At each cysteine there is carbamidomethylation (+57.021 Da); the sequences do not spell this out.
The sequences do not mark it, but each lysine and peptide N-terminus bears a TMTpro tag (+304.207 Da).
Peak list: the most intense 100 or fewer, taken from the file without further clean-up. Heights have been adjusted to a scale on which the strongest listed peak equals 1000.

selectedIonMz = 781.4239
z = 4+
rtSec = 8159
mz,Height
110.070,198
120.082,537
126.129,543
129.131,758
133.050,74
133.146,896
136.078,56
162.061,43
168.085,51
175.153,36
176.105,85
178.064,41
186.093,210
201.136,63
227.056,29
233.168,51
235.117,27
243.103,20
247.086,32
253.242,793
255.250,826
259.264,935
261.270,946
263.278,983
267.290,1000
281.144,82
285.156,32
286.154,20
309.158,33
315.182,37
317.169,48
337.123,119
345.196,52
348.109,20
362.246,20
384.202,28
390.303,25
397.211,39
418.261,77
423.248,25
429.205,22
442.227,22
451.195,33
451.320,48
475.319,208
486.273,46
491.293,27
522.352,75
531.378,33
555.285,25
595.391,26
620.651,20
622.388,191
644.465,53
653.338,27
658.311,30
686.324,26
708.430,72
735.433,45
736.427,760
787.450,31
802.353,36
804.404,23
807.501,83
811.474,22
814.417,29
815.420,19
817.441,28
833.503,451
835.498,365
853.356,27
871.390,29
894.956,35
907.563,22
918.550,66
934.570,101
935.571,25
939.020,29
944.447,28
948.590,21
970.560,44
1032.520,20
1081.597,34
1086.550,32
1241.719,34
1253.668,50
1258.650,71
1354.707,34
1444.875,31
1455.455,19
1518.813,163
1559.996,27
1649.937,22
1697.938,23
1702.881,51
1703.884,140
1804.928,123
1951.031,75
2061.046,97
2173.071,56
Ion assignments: 451.320 y1 +K | 522.352 y2 +A | 833.503 y5 +PDV | 970.560 y6 +H | 1258.650 y8 +CQ | 1518.813 y10 +FL | 1703.884 y12 +GQ | 1804.928 y13 +T | 2061.046 y17 | 475.319 b2 +GL | 622.388 b3 +F | 736.427 b4 +N | 835.498 b5 +V | 934.570 b6 +V | 1081.597 y7-NH3 | 1354.707 y9-NH3 | 1086.550 y18-NH3 2+ | 708.430 a4 | 807.501 a5 | 285.156 int VQG | 110.070 immonium H | 120.082 immonium F | 126.129 reporter ion | 129.131 reporter ion | 133.146 reporter ion | 935.571 b6 iso1
First choice: GLFNVVQGGAATGQFLCQHPDVAK (secure, 99%)
Mass error: +1.2 ppm | Matched intensity: 43% | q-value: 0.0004 | Precursor neutral mass: 3121.666 Da

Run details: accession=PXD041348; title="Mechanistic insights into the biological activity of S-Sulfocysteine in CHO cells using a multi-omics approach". The specimen is from Cricetulus griseus. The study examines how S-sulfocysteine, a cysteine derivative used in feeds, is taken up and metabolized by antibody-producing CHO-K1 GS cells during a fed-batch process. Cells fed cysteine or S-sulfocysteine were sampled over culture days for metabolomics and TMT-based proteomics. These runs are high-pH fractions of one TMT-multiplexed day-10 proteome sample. Sample conditions: run type: fraction series; strain: CHO-K1 GS; material: cells; extract: tryptic peptides, high pH reversed-phase fraction; fraction: fraction 4. The peptides come from proteins digested with trypsin. The experiment used timsTOF Pro as its mass spectrometer.